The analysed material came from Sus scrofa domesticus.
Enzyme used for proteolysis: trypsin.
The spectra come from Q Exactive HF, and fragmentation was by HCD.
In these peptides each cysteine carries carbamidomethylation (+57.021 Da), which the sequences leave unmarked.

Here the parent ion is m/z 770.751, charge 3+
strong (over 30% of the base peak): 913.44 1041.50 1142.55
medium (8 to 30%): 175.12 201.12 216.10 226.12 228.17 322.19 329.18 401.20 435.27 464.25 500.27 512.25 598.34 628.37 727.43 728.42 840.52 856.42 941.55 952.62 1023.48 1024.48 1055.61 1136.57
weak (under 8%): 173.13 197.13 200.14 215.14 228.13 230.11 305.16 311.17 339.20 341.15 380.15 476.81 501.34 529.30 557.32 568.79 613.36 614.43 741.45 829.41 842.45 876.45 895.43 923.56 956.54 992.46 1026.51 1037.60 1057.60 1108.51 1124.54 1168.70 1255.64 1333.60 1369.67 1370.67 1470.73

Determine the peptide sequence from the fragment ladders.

The 3+ precursor ion, m/z 770.751, has neutral mass 2309.231 Da.

y series from the C-terminal end, starting value H2O + H+ (19.018):
y1 175.12: +156.10 = R
y2 322.19: +147.07 = F
y3 435.27: +113.08 = L/I
y4 598.34: +163.07 = Y
y6 856.42: +258.08 = maybe E + E
y7 913.44: +57.02 = G
y8 1041.50: +128.06 = Q
y9 1142.55: +101.05 = T
y10 1255.64: +113.09 = L/I
y11 1369.67: +114.03 = N
y12 1470.73: +101.06 = T
From the last y ion to the intact peptide (MH+): 839.51 = a gap that this step does not resolve

For the b series, read from the N-terminus and start from a proton (1.007):
b2 228.17: +227.16 = a gap, perhaps K + V
b? 557.32: +329.15 = a gap that this step does not resolve
b? 628.37: +71.05 = A
b? 727.43: +99.06 = V
b? 840.52: +113.09 = L/I
b? 1055.61: +215.09 = a gap, perhaps N + T, or Q + S
b? 1168.70: +113.09 = L/I

Partial sequence: <227.16><329.15>AVLTNLTQG<258.08>YLFR. Leu and Ile weigh the same, so both are written L.

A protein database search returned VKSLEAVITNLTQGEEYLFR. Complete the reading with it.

227.16 Da is VK, whose residues add up to 227.163.
329.15 Da is SLE, whose residues add up to 329.159.
258.08 Da is EE, whose residues add up to 258.085.
The peptide's calculated mass is 2309.227 Da.

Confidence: almost certain
Interpreted peaks:
173.13 → internal SL-28
175.12 → y1
197.13 → internal IT-18
200.14 → internal NL-28
201.12 → internal SL
215.14 → internal IT
216.10 → internal TN
228.13 → internal NL
228.17 → b2
230.11 → internal TQ
305.16 → y2-17
311.17 → internal ITN-18
322.19 → y2
329.18 → internal ITN
401.20 → internal SLEA
435.27 → y3
512.25 → y8-18^2
557.32 → b5
598.34 → y4
628.37 → b6
727.43 → b7
840.52 → b8
856.42 → y6
895.43 → y7-18
913.44 → y7
923.56 → b9-18
1023.48 → y8-18
1024.48 → y8-17
1037.60 → b10-18
1041.50 → y8
1055.61 → b10
1124.54 → y9-18
1142.55 → y9
1168.70 → b11
1255.64 → y10
1369.67 → y11
1370.67 → y11 13C
1470.73 → y12